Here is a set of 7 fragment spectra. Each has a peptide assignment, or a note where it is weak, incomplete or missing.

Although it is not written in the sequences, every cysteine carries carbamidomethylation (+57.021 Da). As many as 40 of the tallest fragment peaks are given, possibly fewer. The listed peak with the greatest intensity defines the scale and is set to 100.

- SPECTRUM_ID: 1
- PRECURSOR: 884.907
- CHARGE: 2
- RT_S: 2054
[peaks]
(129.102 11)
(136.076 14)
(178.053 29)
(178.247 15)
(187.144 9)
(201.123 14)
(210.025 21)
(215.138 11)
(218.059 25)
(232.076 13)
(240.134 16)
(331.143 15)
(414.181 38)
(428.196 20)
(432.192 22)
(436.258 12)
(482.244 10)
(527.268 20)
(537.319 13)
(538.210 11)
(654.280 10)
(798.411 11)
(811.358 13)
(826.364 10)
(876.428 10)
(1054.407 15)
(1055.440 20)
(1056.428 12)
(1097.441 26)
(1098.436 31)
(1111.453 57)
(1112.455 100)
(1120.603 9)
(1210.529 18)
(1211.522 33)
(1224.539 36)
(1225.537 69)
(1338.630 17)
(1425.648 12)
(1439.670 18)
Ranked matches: not identified
Neutral mass: 1767.799 Da

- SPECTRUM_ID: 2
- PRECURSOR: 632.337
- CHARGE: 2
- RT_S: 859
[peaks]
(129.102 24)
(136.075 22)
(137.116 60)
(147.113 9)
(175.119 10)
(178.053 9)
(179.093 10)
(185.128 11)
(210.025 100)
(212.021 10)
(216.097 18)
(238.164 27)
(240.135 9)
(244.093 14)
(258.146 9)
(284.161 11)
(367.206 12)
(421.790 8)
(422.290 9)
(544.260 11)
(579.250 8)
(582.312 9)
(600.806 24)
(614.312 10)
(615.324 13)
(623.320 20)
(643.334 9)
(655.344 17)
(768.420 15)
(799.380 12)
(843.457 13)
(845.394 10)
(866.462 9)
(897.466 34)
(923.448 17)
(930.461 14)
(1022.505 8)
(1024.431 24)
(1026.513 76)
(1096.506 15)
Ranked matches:
1) TK(+8.01)EEINELNR(+10.01) | very high, 99%
Monoisotopic mass: 1262.6585 Da
Explained intensity: 28%
Neutral mass: 1262.659 Da
Ion assignments: 185.128 = y1, 655.344 = y5, 768.420 = y6, 897.466 = y7, 1026.513 = y8, 238.164 = b2, 367.206 = b3, 623.320 = p-H2O^2+

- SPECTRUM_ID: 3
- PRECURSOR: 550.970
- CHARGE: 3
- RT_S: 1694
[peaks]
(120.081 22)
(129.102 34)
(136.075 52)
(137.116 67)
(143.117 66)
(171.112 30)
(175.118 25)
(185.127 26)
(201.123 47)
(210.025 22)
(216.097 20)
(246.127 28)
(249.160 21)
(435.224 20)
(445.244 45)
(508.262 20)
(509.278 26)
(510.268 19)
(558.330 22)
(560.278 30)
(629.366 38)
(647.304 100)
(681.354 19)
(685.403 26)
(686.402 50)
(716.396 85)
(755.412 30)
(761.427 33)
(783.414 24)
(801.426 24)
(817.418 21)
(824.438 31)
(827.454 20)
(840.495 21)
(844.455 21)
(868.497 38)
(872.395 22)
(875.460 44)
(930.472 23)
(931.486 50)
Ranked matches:
1) YR(+10.01)LPNTLK(+8.01)PDSYR(+10.01) | moderate, 75%
Neutral mass: 1649.888 Da
Ion assignments: 185.127 = y1, 435.224 = y3, 647.304 = y5, 783.414 = y6, 755.412 = b6, 868.497 = b7, 840.495 = a7, 136.075 = Imm-Y

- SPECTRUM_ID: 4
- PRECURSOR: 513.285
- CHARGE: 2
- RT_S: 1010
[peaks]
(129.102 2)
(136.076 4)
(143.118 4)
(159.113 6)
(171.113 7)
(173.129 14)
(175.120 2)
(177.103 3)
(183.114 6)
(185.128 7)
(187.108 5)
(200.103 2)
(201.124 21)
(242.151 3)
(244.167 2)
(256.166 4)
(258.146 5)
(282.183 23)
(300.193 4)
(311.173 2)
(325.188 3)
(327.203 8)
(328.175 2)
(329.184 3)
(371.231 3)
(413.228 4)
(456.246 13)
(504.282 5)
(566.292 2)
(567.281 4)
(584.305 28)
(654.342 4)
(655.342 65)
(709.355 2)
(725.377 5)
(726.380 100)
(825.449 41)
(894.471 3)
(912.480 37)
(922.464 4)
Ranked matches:
1) LSVAAQEAAR(+10.01) | very high, 99%
Monoisotopic mass: 1024.5541 Da
Explained intensity: 93%
Neutral mass: 1024.555 Da
Ion assignments: 185.128 = y1, 256.166 = y2, 327.203 = y3, 456.246 = y4, 584.305 = y5, 655.342 = y6, 328.175 = y6^2+, 726.380 = y7, 825.449 = y8, 413.228 = y8^2+, 912.480 = y9, 201.124 = b2, 300.193 = b3, 371.231 = b4, 566.292 = y5-H2O, 567.281 = y5-NH3, 709.355 = y7-NH3, 894.471 = y9-H2O, 183.114 = b2-H2O, 282.183 = b3-H2O, 173.129 = a2, 504.282 = p-H2O^2+, 143.118 = int. VA-CO, 159.113 = int. SV-CO, 171.113 = int. VA, 187.108 = int. SV, 200.103 = int. AQ, 242.151 = int. VAA, 258.146 = int. SVA, 329.184 = int. SVAA

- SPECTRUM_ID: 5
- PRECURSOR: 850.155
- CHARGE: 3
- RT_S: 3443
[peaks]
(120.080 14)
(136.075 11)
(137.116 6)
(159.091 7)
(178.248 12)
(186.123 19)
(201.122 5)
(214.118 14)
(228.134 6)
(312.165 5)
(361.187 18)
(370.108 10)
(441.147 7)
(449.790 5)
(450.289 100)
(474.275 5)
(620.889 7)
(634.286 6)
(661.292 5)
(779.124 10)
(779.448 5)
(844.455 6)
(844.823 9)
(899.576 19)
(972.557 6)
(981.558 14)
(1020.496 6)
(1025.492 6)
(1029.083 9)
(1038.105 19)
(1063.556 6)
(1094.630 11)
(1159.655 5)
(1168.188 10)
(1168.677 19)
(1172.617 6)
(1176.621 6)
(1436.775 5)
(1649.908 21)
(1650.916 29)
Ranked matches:
1) NVFIIGATNR(+10.01)PDIIDPAILR(+10.01)PGR(+10.01) | high, 90%
Monoisotopic mass: 2547.4428 Da
Explained intensity: 68%
Neutral mass: 2547.443 Da
Ion assignments: 899.576 = y8, 450.289 = y8^2+, 620.889 = y11^2+, 981.558 = y18^2+, 1038.105 = y19^2+, 1094.630 = y20^2+, 1168.188 = y21^2+, 779.124 = y21^3+, 214.118 = b2, 361.187 = b3, 474.275 = b4, 1649.908 = b15, 972.557 = y18-H2O^2+, 1029.083 = y19-H2O^2+, 1159.655 = y21-NH3^2+, 186.123 = a2, 120.080 = Imm-F, 1650.916 = b15 isotope

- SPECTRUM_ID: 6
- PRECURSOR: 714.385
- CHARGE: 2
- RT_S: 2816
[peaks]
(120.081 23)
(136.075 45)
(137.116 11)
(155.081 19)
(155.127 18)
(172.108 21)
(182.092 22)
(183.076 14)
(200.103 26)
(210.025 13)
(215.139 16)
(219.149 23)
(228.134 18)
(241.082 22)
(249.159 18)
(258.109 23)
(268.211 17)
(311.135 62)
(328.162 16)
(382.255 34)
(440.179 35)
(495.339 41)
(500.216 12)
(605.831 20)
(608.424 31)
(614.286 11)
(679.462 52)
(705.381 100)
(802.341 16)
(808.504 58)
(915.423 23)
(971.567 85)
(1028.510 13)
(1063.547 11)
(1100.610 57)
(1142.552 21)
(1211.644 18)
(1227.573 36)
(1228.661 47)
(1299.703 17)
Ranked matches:
1) QAQEYEALLNIK(+8.01) | very high, 99%
Monoisotopic mass: 1426.7547 Da
Explained intensity: 83%
Neutral mass: 1426.755 Da
Ion assignments: 155.127 = y1, 268.211 = y2, 382.255 = y3, 495.339 = y4, 608.424 = y5, 679.462 = y6, 808.504 = y7, 971.567 = y8, 1100.610 = y9, 1228.661 = y10, 1299.703 = y11, 200.103 = b2, 328.162 = b3, 137.116 = y1-H2O, 1211.644 = y10-NH3, 605.831 = y10-H2O^2+, 182.092 = b2-H2O, 183.076 = b2-NH3, 311.135 = b3-NH3, 440.179 = b4-NH3, 802.341 = b7-H2O, 915.423 = b8-H2O, 1028.510 = b9-H2O, 1142.552 = b10-H2O, 172.108 = a2, 705.381 = p-H2O^2+, 228.134 = int. LN, 258.109 = int. QE, 136.075 = Imm-Y

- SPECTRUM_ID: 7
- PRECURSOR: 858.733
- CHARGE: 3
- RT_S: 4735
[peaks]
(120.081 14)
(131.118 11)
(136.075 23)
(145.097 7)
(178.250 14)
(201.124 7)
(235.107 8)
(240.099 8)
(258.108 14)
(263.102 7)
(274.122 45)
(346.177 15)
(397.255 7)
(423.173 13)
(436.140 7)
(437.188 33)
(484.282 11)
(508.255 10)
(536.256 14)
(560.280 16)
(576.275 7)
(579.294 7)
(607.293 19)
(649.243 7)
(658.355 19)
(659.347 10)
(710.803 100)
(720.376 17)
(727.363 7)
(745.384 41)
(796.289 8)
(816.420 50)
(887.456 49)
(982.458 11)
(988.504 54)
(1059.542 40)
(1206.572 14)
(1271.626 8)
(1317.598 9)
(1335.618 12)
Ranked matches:
1) LCYVALDFEQEM(+15.99)ATAASSSSLEK(+8.01) | very high, 99%
Monoisotopic mass: 2573.1757 Da
Explained intensity: 73%
Neutral mass: 2573.177 Da
Ion assignments: 397.255 = y3, 484.282 = y4, 658.355 = y6, 745.384 = y7, 816.420 = y8, 887.456 = y9, 988.504 = y10, 1059.542 = y11, 1206.572 = y12, 1335.618 = y13, 274.122 = b2, 437.188 = b3, 536.256 = b4, 607.293 = b5, 720.376 = b6, 982.458 = b8, 727.363 = y7-H2O, 1271.626 = y13-CH4SO, 1317.598 = y13-H2O, 579.294 = a5, 201.124 = int. SL, 235.107 = int. DF-CO, 240.099 = int. EQ-H2O, 258.108 = int. EQ, 263.102 = int. DF, 423.173 = int. CYV, 120.081 = Imm-F, 136.075 = Imm-Y

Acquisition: Biological source: Homo sapiens. The study asks how the stress granule nucleator G3BP1 partitions mRNAs and proteins under arsenite-induced oxidative stress in prostate cancer PC-3 cells. For proteomics, APEX proximity labelling compared heavy SILAC cells expressing APEX-G3BP1 with light SILAC cells expressing empty APEX vector, with or without arsenite. Biotinylated proteins were pulled down with streptavidin and the light and heavy samples were mixed per run. Conditions of this sample: strain: PC-3; material: cells; extract: streptavidin pull-down of APEX-biotinylated proteins; silac mix: light empty-vector APEX control and heavy APEX-G3BP1. Digestion protease: trypsin. Note that the data were acquired on Orbitrap Fusion Lumos with HCD fragmentation.